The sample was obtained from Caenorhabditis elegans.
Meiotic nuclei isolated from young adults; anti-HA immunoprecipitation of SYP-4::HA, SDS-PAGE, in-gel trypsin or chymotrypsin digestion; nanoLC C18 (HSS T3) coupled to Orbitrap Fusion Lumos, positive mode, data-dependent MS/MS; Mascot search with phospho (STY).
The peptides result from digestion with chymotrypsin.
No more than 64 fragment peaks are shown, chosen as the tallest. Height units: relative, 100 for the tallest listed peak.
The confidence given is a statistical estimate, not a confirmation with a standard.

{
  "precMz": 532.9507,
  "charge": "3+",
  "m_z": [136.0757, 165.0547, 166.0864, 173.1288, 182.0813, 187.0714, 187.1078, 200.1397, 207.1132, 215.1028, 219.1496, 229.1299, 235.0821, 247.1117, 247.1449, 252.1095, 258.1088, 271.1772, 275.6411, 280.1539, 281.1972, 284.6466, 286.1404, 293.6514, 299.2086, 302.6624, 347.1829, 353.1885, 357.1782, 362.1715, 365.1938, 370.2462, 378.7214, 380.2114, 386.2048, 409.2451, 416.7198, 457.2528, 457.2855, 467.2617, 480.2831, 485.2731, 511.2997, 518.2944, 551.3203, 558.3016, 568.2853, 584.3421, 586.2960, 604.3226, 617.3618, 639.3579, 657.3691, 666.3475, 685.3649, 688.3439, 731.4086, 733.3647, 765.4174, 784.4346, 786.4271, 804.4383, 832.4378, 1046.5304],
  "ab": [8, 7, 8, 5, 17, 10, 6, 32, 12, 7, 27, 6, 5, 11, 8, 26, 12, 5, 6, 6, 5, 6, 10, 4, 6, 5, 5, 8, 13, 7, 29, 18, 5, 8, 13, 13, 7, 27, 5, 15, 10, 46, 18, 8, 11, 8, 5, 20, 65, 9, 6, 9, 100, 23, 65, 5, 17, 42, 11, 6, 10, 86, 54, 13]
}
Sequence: RKGDEVFVDAAKVY, probability 99%
Chemical formula: C72H113N19O22
Calculated mass: 1595.8308 Da
Precursor mass error: -0.3 ppm
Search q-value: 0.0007
Protein: Evolutionarily conserved signaling intermediate in Toll pathway, mitochondrial (CELE_Y17G9B.5, Q9N580)
Species: Caenorhabditis elegans
Neutral mass: 1595.830 Da
Order taken from the database: R1-D4, K12-V13
Matched peaks:
- 182.0813: y1
- 409.2451: y3
- 480.2831: y4
- 551.3203: y5
- 666.3475: y6
- 765.4174: y7
- 457.2528: b4
- 229.1299: b4^2+
- 586.2960: b5
- 293.6514: b5^2+
- 685.3649: b6
- 832.4378: b7
- 416.7198: b7^2+
- 1046.5304: b9
- 568.2853: b5-18
- 284.6466: b5-18^2+
- 558.3016: a5
- 657.3691: a6
- 804.4383: a7
- 258.1088: int. DAA
- 271.1772: int. AAK
- 286.1404: int. VDA
- 299.2086: int. AKV
- 357.1782: int. VDAA
- 362.1715: int. FVD
- 370.2462: int. AAKV
- 386.2048: int. DAAK
- 136.0757: imm. Y